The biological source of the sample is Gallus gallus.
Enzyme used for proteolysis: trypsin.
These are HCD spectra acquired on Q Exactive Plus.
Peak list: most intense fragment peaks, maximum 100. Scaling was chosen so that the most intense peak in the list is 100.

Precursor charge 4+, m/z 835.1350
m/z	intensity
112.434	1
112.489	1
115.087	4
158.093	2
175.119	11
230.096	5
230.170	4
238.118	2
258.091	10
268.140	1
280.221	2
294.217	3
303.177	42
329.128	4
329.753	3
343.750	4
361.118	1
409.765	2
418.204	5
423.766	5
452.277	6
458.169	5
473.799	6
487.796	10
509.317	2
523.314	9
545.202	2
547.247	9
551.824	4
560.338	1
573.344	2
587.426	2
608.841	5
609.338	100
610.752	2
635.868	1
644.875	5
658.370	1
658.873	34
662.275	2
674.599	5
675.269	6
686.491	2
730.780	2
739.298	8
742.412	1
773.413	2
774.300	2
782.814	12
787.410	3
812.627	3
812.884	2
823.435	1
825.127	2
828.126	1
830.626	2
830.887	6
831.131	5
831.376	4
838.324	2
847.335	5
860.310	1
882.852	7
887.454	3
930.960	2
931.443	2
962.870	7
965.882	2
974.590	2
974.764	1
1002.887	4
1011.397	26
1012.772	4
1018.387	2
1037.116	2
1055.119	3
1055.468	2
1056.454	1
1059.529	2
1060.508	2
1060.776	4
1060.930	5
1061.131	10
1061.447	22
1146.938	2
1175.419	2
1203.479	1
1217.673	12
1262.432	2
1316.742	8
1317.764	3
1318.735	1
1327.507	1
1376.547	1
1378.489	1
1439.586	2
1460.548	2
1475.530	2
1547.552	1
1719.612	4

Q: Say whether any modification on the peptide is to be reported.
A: Yes. Modification entry: a TMT 6/10/11-plex tag on the N-terminus, a TMT 6/10/11-plex tag on K1, carbamidomethylation on C3, carbamidomethylation on C11, carbamidomethylation on C16 and carbamidomethylation on C21.

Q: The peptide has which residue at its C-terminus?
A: The residue is arginine (R).

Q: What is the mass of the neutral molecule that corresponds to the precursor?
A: Subtract 1.00728 from the m/z and multiply the result by 4: 3336.511 Da.

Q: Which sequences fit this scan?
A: (+229.16)-K(+229.16)VC(+57.02)GAAGDVPC(+57.02)AESPC(+57.02)GGAGC(+57.02)RDEDGAR
ID confidence: firm

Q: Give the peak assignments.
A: 175.119 [y1 +R], 303.177 [y3 +GA], 418.204 [y4 +D], 547.247 [y5 +E], 662.275 [y6 +D], 610.752 [y12(2+)], 739.298 [y14(2+) +PC(+57.02)], 782.814 [y15(2+) +S], 847.335 [y16(2+) +E], 882.852 [y17(2+) +A], 962.870 [y18(2+) +C(+57.02)], 1011.397 [y19(2+) +P], 674.599 [y19(3+)], 1060.930 [y20(2+) +V], 587.426 [b1 +(+229.16)-K(+229.16)], 294.217 [b1(2+)], 686.491 [b2 +V], 343.750 [b2(2+)], 423.766 [b3(2+) +C(+57.02)], 452.277 [b4(2+) +G], 974.590 [b5 +A], 487.796 [b5(2+)], 523.314 [b6(2+) +A], 551.824 [b7(2+) +G], 1217.673 [b8 +D], 609.338 [b8(2+)], 1316.742 [b9 +V], 658.873 [b9(2+)], 787.410 [b11(2+) +PC(+57.02)], 887.454 [b13(2+) +AE], 158.093 [y1-NH3], 1203.479 [y12-NH3], 730.780 [y14-NH3(2+)], 774.300 [y15-NH3(2+)], 838.324 [y16-H2O(2+)], 1002.887 [y19-NH3(2+)], 830.626 [precursor-H2O(4+)], 230.096 [internal PC(+57.02)-CO], 258.091 [internal PC(+57.02)], 329.128 [internal PC(+57.02)A], 361.118 [internal C(+57.02)AE], 458.169 [internal PC(+57.02)AE], 545.202 [internal PC(+57.02)AES], 230.170 [tag ion]

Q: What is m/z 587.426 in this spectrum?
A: Peak at m/z 587.426, assigned b1: the first residue (K), charge 1+.

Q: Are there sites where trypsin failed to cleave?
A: Number missed: 2, directly after K1 and R22.

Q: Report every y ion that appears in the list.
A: y1, y3, y4, y5, y6, y12, y14, y15, y16, y17, y18, y19 and y20.

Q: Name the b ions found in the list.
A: b1, b2, b3, b4, b5, b6, b7, b8, b9, b11 and b13.